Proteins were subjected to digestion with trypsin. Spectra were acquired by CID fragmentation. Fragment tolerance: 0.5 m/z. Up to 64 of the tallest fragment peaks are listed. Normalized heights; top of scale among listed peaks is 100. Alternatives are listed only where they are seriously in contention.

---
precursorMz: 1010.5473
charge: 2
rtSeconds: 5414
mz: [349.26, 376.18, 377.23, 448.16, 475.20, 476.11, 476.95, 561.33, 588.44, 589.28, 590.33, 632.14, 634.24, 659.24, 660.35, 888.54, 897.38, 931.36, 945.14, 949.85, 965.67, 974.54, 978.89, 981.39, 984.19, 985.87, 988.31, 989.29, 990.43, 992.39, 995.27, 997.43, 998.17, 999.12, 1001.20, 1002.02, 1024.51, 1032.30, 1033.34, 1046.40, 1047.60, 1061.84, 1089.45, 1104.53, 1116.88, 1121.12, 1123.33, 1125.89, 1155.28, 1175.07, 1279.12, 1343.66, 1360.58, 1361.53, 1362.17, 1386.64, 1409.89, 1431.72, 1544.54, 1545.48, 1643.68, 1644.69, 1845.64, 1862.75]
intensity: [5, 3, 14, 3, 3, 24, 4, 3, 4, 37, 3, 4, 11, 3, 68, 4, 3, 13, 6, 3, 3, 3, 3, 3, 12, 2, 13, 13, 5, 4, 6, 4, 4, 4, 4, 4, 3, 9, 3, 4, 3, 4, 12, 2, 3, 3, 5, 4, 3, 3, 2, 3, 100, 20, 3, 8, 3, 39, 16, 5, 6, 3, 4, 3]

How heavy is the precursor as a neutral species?
2019.080 Da, i.e. (m/z − 1.00728) × 2.

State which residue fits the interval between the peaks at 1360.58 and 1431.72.
The spacing of 71.14 matches alanine (A), whose residue mass is 71.04.

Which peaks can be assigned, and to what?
{"y5": 634.24, "y8": 931.36, "y9": 1032.30, "y12": 1360.58, "y13": 1431.72, "y14": 1544.54, "y15": 1643.68, "b1": 377.23, "b2": 476.11, "b3": 589.28, "b4": 660.35, "b7": 988.31, "b8": 1089.45, "b11": 1386.64, "a1": 349.26, "a2": 448.16, "a3": 561.33, "b2+i": 476.95, "b3+i": 590.33, "y9+i": 1033.34, "y12+i": 1361.53, "y14+i": 1545.48, "y15+i": 1644.69}

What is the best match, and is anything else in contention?
[TMT6plex]-FVLAPC[Carbamidomethyl]ATPAEAFIQR (prob. 0.99)